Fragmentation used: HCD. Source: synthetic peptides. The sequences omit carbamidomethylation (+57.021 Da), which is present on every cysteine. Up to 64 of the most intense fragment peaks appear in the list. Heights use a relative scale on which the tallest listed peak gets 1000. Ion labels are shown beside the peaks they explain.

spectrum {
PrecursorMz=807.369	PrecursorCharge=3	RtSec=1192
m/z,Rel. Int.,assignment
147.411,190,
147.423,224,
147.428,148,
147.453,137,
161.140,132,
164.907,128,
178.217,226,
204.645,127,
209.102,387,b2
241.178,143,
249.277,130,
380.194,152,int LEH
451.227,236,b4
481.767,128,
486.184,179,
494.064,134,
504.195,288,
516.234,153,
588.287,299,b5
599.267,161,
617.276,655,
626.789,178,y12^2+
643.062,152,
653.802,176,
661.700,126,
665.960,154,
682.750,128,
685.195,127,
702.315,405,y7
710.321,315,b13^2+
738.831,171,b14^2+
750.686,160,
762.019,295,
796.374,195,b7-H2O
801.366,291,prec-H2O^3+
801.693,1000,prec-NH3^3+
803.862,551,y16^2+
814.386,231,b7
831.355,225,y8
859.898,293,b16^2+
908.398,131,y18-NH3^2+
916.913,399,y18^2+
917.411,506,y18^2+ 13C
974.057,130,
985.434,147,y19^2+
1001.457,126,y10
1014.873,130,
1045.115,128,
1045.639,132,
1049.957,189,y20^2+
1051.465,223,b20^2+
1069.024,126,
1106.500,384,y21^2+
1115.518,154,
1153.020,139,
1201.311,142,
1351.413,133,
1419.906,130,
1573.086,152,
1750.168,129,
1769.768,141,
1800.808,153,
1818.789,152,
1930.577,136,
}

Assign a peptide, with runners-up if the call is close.
  HALEHPEPGAEHNGLEGPNDSGR [very high, 99%]